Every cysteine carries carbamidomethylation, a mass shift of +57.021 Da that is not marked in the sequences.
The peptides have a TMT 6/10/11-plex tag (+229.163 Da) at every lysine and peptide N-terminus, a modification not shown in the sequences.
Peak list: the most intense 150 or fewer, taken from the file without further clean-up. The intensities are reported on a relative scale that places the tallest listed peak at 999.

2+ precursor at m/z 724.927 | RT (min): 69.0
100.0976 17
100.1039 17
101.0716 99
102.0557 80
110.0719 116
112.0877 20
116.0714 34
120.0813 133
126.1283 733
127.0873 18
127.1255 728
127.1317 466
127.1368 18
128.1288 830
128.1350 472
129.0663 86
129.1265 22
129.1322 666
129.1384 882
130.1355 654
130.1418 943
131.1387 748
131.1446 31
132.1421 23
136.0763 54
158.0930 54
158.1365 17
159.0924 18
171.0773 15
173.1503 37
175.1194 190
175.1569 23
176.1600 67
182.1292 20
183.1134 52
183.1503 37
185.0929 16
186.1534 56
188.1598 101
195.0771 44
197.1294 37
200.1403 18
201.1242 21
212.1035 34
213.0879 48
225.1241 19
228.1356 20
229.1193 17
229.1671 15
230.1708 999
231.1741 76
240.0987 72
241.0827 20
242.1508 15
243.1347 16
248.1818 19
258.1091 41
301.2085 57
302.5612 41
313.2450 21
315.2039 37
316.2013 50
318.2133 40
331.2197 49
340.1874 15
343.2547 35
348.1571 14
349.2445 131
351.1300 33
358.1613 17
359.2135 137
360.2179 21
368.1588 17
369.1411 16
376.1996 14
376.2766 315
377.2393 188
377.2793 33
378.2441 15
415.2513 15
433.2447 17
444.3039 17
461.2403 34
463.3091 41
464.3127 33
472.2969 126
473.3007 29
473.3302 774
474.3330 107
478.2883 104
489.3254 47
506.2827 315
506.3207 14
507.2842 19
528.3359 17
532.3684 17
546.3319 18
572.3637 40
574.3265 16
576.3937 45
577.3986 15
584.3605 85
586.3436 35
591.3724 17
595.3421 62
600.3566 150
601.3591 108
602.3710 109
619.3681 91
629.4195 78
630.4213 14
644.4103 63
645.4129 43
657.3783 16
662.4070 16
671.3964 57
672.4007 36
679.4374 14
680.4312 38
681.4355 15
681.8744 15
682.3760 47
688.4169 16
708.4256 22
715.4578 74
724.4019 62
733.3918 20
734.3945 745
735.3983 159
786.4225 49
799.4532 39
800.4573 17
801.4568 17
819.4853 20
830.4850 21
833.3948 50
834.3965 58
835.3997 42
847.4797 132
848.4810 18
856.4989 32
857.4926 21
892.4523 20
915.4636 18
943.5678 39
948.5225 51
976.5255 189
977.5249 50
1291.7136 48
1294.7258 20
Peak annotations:
mz,ion
102.0557,imm(E)
120.0813,imm(F)
126.1283,reporter ion
127.1255,reporter ion
127.1317,reporter ion
127.1368,reporter ion
128.1288,reporter ion
128.1350,reporter ion
129.1265,reporter ion
129.1322,reporter ion
129.1384,reporter ion
130.1355,reporter ion
130.1418,reporter ion
131.1387,reporter ion
131.1446,reporter ion
132.1421,reporter ion M+1
201.1242,LD-CO internal
225.1241,EL-H2O internal
229.1193,LD internal
230.1708,whole tag
231.1741,whole tag M+1
243.1347,EL internal
340.1874,IEP internal
349.2445,a1+
358.1613,ELD internal
376.2766,y1+
377.2393,b1+
377.2793,y1+ M+1
378.2441,b1+ M+1
473.3302,y2+
474.3330,y2+ M+1
478.2883,a2+
506.2827,b2+
507.2842,b2+ M+1
584.3605,y3-H2O+
591.3724,a3+
602.3710,y3+
619.3681,b3+
715.4578,y4+
734.3945,b4+
735.3983,b4+ M+1
819.4853,a5+
830.4850,y5+
847.4797,b5+
848.4810,b5+ M+1
943.5678,y6+
948.5225,a6+
976.5255,b6+
977.5249,b6+ M+1
Candidate peptides:
* FELDIEPK (99%)
Chemical formula: C62[13C]8H111N11[15N]2O19
Monoisotopic mass: 1447.8328 Da
Matched intensity: 75%
Backbone bonds with an ion: 7 of 7
Source protein: Membralin (Tmem259, Q8CIV2)
Protein positions: 161-168
Organism: Mus musculus
Order not fixed by the main ion series: none

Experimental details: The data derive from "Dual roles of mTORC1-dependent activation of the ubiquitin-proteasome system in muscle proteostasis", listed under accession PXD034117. The analysed material came from Mus musculus. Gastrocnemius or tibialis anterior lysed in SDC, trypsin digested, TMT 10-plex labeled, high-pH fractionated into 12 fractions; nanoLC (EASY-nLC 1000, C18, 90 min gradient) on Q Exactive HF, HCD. Sample conditions: material: skeletal muscle. The protease here was trypsin. For these measurements the instrument was Q Exactive HF.